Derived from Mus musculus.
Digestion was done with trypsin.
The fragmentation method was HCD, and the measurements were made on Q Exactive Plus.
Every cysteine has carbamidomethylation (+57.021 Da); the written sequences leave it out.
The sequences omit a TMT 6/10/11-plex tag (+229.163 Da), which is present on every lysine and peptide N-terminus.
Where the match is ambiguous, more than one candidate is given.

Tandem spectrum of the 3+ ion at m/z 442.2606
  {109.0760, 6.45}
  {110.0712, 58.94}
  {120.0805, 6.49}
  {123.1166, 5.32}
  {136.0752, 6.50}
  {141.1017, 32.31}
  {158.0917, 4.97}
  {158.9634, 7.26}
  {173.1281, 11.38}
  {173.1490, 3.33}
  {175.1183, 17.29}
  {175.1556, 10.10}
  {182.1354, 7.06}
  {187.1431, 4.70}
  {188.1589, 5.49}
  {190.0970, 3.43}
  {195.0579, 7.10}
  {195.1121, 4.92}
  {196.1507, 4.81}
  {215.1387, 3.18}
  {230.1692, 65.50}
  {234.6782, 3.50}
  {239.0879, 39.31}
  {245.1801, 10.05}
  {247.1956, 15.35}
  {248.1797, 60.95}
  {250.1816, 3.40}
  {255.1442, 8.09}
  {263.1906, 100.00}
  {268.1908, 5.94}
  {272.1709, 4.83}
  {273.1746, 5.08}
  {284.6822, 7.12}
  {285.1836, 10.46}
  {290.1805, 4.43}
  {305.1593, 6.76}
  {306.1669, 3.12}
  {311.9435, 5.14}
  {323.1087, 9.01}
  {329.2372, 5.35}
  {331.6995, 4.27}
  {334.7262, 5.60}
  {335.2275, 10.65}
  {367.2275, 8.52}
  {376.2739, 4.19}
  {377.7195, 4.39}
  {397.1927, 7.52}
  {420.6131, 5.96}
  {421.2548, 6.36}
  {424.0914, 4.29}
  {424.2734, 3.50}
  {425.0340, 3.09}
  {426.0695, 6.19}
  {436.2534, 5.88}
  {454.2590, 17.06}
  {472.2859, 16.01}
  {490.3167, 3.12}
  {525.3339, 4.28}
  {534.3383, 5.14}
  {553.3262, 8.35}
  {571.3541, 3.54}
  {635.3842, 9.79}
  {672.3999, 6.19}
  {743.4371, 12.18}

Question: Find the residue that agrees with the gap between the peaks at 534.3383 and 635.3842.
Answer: Measured gap 101.0459 versus residue mass 101.0477: a match to threonine (T).

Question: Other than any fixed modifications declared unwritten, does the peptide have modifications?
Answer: Nope.

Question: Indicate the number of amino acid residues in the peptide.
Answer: Length: 9 residues.

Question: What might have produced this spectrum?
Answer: HSVHTLVFR
Certainty: almost certain, 99%
Close rivals: n/a

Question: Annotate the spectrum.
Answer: 230.1692 = whole tag | 110.0712 = immonium H | 175.1183 = y1 | 454.2590 = b2 | 635.3842 = y5 | 367.2275 = b1 | 553.3262 = b3 | 305.1593 = y2-17 | 120.0805 = immonium F | 421.2548 = y3 | 534.3383 = y4 | 158.0917 = y1-17 | 377.7195 = y6-18(2+) | 525.3339 = a3